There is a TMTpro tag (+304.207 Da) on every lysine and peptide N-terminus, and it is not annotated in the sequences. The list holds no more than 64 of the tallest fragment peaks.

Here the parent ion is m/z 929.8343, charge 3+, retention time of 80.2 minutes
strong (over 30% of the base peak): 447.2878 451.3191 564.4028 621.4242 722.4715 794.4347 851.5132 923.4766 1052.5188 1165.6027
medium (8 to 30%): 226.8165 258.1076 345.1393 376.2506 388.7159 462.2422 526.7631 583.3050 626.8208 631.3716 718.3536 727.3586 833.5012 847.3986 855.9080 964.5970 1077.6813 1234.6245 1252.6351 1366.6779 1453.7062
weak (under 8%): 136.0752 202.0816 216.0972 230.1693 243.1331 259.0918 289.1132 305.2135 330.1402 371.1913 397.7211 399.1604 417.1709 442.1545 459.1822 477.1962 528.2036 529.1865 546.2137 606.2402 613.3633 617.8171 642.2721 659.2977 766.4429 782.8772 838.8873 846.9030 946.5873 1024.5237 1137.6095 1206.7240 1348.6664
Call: AAPSYEELSNSQELLETGIK
P(correct): 0.99
Modified residues: only the fixed ones; Molecular formula: C110[13C]14H201N25[15N]4O42; Mass error: -0.9 ppm; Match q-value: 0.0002; Measured neutral mass: 2786.481 Da; Order not fixed by the main ion series: P3-S4
Ions assigned: [(136.08, "imm Y"), (202.08, "internal-SN"), (216.10, "internal-SQ"), (243.13, "internal-EL"), (258.11, "internal-QE"), (259.09, "internal-EE"), (289.11, "internal-SNS"), (305.21, "intact tag"), (330.14, "internal-NSQ"), (345.14, "internal-SQE"), (371.19, "internal-QEL"), (376.25, "b1"), (417.17, "internal-SNSQ"), (447.29, "b2"), (451.32, "y1"), (459.18, "internal-NSQE"), (477.20, "internal-PSYE"), (564.40, "y2"), (606.24, "internal-PSYEE"), (613.36, "b4-H2O"), (621.42, "y3"), (631.37, "b4"), (722.47, "y4"), (766.44, "a5"), (794.43, "b5"), (833.50, "y5-H2O"), (851.51, "y5"), (923.48, "b6"), (946.59, "y6-H2O"), (964.60, "y6"), (1024.52, "a7"), (1052.52, "b7"), (1077.68, "y7"), (1137.61, "a8"), (1165.60, "b8"), (1206.72, "y8"), (1234.62, "b9-H2O"), (1252.64, "b9"), (1348.67, "b10-H2O"), (1366.68, "b10"), (1453.71, "b11")]

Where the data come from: The proteins underwent trypsin digestion. Acquired on Orbitrap Fusion Lumos.